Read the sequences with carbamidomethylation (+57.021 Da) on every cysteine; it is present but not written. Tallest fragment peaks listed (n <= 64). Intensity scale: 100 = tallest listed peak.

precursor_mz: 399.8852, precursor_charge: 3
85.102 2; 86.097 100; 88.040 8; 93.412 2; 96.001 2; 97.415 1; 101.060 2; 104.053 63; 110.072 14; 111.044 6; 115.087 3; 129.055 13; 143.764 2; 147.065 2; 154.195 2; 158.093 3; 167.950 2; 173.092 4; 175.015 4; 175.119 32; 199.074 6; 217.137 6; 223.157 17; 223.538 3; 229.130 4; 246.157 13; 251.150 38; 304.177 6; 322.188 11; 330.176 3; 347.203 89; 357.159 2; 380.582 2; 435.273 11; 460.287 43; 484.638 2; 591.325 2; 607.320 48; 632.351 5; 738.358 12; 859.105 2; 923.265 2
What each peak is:
86.097  imm L/I
347.203  y3+
104.053  imm M
607.320  b6+
460.287  y4+
251.150  b2+
175.119  y1+
223.157  a2+
110.072  imm H
246.157  y2+
738.358  b7+
322.188  b3+
435.273  b4+
88.040  imm D
304.177  b3-H2O+
229.130  y2-NH3+
173.092  internal-TA
330.176  y3-NH3+
158.093  y1-NH3+
591.325  y5+
Candidates:
1. HLAIGDMITAR (near certain)
PTMs: none
Calculated mass: 1196.6336 Da
Precursor error: +0.2 ppm
Cleavages seen: 8 of 10
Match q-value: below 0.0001
Protein's organism: Nitrososphaera viennensis
Observed mass: 1196.634 Da
Stretches of unproven order: H1-L2, G5-D6

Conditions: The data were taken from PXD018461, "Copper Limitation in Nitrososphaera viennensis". Species of origin: Nitrososphaera viennensis EN76. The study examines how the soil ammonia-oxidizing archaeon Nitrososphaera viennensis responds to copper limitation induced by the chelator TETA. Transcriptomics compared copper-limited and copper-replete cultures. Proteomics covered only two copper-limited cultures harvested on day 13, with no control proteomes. Sample details: strain: EN76; material: cells; treatment: copper limitation (TETA chelator); time: 13 days; extract: TRIzol protein extract. The protein sample was treated with trypsin for digestion. Which instrument? Q Exactive Plus. Multiply charged fragments may be listed at their singly charged m/z, since the data were charge-deconvoluted.